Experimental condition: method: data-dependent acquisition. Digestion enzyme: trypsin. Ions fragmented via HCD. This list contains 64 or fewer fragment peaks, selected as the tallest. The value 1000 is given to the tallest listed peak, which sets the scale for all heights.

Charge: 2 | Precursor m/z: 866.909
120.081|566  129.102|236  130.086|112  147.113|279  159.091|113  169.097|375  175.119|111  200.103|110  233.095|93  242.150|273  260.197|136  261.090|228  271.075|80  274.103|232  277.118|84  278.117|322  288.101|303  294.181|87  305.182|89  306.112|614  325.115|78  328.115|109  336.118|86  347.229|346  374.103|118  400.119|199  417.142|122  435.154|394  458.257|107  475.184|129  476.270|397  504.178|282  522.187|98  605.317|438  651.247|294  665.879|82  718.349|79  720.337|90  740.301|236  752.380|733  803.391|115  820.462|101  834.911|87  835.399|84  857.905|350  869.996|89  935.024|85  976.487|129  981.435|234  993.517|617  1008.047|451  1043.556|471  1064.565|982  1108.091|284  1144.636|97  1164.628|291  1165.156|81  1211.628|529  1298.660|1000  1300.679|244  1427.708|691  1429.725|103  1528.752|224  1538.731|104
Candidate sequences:
1) [Carbamidomethyl]-M[Oxidation]TESFAQLFEESLK, probability 0.90
Formula: C76H117N17O27S
Calculated mass: 1731.8026 Da
Backbone bonds with an ion: 12 of 13
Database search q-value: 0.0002
Measured neutral mass: 1731.803 Da
Stretches of unproven order: Q7-L8
Annotated peaks:
120.081|566(immonium F)  129.102|236(y1-H2O)  130.086|112(y1-NH3)  147.113|279(y1)  159.091|113(none)  169.097|375(none)  175.119|111(none)  200.103|110(internal AQ)  233.095|93(none)  242.150|273(internal QL)  260.197|136(y2)  261.090|228(none)  271.075|80(none)  274.103|232(none)  277.118|84(internal FE)  278.117|322(a2)  288.101|303(b2-H2O)  294.181|87(none)  305.182|89(none)  306.112|614(b2)  325.115|78(none)  328.115|109(none)  336.118|86(none)  347.229|346(y3)  374.103|118(none)  400.119|199(none)  417.142|122(b3-H2O)  435.154|394(b3)  458.257|107(y4-H2O)  475.184|129(none)  476.270|397(y4)  504.178|282(b4-H2O)  522.187|98(b4)  605.317|438(y5)  651.247|294(b5-H2O)  665.879|82(none)  718.349|79(none)  720.337|90(none)  740.301|236(none)  752.380|733(y6)  803.391|115(none)  820.462|101(none)  834.911|87(parent-CH4SO++)  835.399|84(none)  857.905|350(parent-H2O++)  869.996|89(none)  935.024|85(none)  976.487|129(y8-NH3)  981.435|234(b8)  993.517|617(y8)  1008.047|451(none)  1043.556|471(none)  1064.565|982(y9)  1108.091|284(none)  1144.636|97(none)  1164.628|291(none)  1165.156|81(none)  1211.628|529(y10)  1298.660|1000(y11)  1300.679|244(none)  1427.708|691(y12)  1429.725|103(none)  1528.752|224(y13)  1538.731|104(none)